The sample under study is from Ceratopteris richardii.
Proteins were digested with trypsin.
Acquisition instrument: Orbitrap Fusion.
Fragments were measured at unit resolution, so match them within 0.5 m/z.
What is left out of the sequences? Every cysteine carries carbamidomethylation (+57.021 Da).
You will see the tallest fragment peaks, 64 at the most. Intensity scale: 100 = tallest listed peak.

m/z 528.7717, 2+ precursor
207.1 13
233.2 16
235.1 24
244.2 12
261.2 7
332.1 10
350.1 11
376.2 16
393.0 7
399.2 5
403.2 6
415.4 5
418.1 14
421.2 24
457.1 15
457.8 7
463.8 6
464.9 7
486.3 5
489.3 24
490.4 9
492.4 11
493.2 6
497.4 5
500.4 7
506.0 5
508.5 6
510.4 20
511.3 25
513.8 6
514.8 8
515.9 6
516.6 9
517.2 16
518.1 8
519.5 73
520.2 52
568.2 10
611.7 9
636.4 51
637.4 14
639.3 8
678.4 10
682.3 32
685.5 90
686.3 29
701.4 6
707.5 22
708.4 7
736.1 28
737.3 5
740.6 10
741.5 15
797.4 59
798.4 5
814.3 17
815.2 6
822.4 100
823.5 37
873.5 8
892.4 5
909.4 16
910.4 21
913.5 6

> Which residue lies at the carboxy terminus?
Residue: lysine (K).

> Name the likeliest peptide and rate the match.
  FSDAFATAVK: 0.99

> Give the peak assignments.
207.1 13 a2
233.2 16 none
235.1 24 b2
244.2 12 none
261.2 7 none
332.1 10 b3-H2O
350.1 11 b3
376.2 16 none
393.0 7 none
399.2 5 none
403.2 6 b4-H2O
415.4 5 none
418.1 14 y4
421.2 24 b4
457.1 15 none
457.8 7 none
463.8 6 none
464.9 7 none
486.3 5 none
489.3 24 y5
490.4 9 y5 iso1
492.4 11 none
493.2 6 none
497.4 5 none
500.4 7 none
506.0 5 none
508.5 6 none
510.4 20 none
511.3 25 none
513.8 6 none
514.8 8 none
515.9 6 none
516.6 9 none
517.2 16 none
518.1 8 none
519.5 73 p-H2O^2
520.2 52 none
568.2 10 b5
611.7 9 none
636.4 51 y6
637.4 14 y6 iso1
639.3 8 b6
678.4 10 none
682.3 32 none
685.5 90 none
686.3 29 none
701.4 6 none
707.5 22 y7
708.4 7 y7 iso1
736.1 28 none
737.3 5 none
740.6 10 none
741.5 15 none
797.4 59 none
798.4 5 none
814.3 17 none
815.2 6 none
822.4 100 y8
823.5 37 y8 iso1
873.5 8 none
892.4 5 none
909.4 16 y9
910.4 21 b9
913.5 6 none

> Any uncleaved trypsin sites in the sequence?
No site was missed.

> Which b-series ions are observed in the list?
b2, b3, b4, b5, b6 and b9.

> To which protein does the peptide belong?
Succinate-semialdehyde dehydrogenase (KP509_07G031600, A0A8T2UD83), residues 353 to 362.